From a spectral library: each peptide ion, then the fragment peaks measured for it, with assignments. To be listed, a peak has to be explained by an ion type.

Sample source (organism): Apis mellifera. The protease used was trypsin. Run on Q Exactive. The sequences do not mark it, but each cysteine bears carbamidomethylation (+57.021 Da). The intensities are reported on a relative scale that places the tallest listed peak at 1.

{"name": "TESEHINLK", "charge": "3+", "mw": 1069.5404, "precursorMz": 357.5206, "mz_array": [110.072,129.102,130.087,147.113,203.103,244.164,260.196,312.694,354.140,374.240,487.325], "intensity_array": [0.76,1.00,0.32,0.47,0.16,0.10,0.19,0.12,0.14,0.15,0.15], "assignment": ["H immonium","y(1)-H2O","y(1)-NH3","y(1)","a(2)","y(4)++","y(2)","y(5)++","int. SEH","y(3)","y(4)"]}
Est. probability: 99%